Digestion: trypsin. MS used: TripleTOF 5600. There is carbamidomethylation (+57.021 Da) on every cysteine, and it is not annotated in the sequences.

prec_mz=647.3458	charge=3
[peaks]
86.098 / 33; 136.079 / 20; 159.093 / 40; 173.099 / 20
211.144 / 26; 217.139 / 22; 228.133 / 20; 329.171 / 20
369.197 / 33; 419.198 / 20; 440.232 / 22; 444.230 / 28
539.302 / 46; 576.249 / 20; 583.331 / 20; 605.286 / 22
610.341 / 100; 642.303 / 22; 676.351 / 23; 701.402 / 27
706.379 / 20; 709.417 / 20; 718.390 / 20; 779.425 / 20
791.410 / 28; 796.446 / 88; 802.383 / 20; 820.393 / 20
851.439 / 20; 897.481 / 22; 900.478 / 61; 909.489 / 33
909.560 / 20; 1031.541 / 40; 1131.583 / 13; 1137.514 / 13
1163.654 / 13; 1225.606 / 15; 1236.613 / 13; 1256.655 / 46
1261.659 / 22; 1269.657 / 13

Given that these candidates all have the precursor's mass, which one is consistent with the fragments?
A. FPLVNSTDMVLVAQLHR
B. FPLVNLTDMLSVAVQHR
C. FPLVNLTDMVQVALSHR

B.

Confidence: firm, 99%
Annotation:
440.232 → y3
539.302 → y4
610.341 → y5
709.417 → y6
796.446 → y7
1256.655 → y11
900.478 → b8
1031.541 → b9
779.425 → y7-NH3
676.351 → y12-H2O^2+
211.144 → PL internal
228.133 → NL internal
86.098 → imm(L/I)